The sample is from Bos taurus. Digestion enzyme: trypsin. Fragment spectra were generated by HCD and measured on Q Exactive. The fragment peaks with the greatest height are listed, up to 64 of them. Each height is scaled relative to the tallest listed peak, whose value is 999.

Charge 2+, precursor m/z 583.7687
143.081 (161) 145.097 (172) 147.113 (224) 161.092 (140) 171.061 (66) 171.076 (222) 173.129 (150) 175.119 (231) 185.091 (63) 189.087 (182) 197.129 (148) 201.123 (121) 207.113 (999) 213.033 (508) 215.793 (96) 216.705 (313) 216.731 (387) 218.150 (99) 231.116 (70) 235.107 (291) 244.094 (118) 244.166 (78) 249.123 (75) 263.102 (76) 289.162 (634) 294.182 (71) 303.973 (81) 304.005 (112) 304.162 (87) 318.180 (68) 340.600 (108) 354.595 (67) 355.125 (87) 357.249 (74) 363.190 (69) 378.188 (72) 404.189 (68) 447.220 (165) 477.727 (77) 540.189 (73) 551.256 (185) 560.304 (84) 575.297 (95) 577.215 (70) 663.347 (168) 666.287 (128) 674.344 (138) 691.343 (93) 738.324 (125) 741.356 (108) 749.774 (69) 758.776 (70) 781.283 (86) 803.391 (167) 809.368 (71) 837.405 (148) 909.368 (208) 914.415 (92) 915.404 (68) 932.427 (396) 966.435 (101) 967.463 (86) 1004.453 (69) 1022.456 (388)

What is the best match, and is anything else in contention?
- SFEENINDAK [99%]

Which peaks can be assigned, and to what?
m/z 147.113: y1
m/z 218.150: y2
m/z 447.220: y4
m/z 560.304: y5
m/z 674.344: y6
m/z 803.391: y7
m/z 932.427: y8
m/z 235.107: b2
m/z 201.123: y2-NH3
m/z 914.415: y8-H2O
m/z 915.404: y8-NH3
m/z 207.113: a2